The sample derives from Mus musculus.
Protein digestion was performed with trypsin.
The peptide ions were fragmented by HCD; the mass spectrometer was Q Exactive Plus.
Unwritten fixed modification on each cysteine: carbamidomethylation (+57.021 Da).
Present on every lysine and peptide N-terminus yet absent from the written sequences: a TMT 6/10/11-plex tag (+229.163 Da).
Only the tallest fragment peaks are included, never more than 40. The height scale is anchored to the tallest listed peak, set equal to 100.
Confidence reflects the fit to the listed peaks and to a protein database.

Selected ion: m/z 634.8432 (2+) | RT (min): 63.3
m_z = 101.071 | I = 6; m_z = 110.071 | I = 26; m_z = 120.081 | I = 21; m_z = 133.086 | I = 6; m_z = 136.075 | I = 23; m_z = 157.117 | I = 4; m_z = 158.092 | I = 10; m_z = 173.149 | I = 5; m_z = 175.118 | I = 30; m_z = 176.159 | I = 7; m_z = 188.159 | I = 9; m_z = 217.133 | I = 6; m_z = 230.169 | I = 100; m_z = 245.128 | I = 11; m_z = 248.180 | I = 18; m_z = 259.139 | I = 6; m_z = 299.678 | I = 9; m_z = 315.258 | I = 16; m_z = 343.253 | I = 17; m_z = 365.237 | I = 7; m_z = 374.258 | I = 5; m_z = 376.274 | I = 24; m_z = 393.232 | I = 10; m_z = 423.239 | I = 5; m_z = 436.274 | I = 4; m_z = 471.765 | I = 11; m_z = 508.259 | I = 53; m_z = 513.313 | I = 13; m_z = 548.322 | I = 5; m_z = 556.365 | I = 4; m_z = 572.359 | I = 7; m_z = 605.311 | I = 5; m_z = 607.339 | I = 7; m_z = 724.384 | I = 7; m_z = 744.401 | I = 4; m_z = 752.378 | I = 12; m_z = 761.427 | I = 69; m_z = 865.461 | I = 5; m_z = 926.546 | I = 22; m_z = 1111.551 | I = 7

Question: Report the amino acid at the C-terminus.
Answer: R, that is, arginine.

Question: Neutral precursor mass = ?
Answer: 1267.672 Da [(m/z − 1.00728) × 2].

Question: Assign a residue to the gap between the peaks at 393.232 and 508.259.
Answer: The peaks are 115.027 apart, matching aspartate (D) with residue mass 115.027.

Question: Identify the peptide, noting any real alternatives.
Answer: YDPFLQTR
Confidence in the match: 99%

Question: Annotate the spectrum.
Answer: 101.071 immonium Q, 120.081 immonium F, 136.075 immonium Y, 158.092 y1-NH3, 175.118 y1, 217.133 int. PF-CO, 230.169 cleaved tag, 245.128 int. PF, 259.139 y2-NH3, 365.237 a1, 393.232 b1, 508.259 b2, 605.311 b3, 724.384 a4, 744.401 y6-NH3, 752.378 b4, 761.427 y6, 865.461 b5

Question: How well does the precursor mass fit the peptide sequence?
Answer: The theoretical value, m/z 634.8455, yields a relative error of -3.6 ppm.